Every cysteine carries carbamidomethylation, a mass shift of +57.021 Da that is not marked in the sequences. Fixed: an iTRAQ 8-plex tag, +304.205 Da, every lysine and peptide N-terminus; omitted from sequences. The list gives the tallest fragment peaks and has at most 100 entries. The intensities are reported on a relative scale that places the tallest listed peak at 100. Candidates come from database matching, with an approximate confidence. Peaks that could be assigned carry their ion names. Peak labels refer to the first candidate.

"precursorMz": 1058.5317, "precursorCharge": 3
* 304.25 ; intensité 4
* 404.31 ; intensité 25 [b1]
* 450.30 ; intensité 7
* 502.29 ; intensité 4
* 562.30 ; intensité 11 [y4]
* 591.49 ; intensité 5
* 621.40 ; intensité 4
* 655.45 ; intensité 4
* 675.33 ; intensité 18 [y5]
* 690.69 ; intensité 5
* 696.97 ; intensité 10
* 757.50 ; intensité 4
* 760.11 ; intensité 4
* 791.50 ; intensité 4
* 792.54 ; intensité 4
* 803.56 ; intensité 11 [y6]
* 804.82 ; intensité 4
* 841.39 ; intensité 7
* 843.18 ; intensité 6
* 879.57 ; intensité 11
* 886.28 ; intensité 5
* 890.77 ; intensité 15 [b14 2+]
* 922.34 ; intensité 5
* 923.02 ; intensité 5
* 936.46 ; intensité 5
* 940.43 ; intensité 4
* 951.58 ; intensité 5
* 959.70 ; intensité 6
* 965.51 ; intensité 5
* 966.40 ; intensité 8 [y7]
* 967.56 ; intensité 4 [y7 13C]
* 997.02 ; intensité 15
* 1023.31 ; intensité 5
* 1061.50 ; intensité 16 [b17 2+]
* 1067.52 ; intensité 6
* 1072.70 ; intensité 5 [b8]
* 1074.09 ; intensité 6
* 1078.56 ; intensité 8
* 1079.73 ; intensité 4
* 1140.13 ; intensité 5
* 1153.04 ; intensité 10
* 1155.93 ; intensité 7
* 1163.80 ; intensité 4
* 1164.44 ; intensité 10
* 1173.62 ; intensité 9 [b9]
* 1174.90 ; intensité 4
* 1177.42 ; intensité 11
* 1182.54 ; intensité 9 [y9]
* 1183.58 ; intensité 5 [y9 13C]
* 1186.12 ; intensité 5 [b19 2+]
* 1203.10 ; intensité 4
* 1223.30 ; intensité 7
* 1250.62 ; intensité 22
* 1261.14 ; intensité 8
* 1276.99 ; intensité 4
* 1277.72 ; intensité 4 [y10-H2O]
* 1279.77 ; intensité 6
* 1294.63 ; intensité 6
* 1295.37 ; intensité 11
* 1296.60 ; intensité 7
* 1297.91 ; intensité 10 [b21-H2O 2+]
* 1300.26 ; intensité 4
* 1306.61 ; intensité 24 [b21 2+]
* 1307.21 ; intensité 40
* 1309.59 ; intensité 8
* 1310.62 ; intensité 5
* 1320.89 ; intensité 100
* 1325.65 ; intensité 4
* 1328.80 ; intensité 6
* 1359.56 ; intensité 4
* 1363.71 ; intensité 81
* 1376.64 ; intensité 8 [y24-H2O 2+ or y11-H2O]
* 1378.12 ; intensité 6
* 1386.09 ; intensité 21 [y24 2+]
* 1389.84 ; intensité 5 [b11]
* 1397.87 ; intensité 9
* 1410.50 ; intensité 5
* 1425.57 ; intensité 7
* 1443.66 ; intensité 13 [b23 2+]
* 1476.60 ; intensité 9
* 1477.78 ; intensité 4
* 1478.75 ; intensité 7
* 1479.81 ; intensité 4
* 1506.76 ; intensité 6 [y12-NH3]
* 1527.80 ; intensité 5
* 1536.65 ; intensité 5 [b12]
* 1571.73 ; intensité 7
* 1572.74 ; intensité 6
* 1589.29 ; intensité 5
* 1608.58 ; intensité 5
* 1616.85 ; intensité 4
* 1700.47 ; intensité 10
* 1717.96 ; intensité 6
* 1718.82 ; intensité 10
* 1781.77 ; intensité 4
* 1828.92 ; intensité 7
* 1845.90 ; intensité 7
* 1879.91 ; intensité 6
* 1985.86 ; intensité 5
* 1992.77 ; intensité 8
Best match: VPSGGQELTSEFNEVLESYQLLCNR (99%)
Modified residues: only the fixed ones
Chemical formula: C130[13C]7H217N36[15N]O47S
Calculated mass: 3172.5653 Da
Precursor mass error: +2.5 ppm
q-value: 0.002
Observed mass: 3172.573 Da
Stretches of unproven order: P2-L8, S10-E11, N13-E14, V15-L16, L22-C23, N24-R25

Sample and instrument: organism=Rattus rattus. Experimental condition: material: INS-1E insulinoma cells; strain: INS-1E. Digestion enzyme: trypsin. Which instrument and fragmentation? LTQ Orbitrap Velos and CID. Fragment m/z values are accurate only to about 0.5.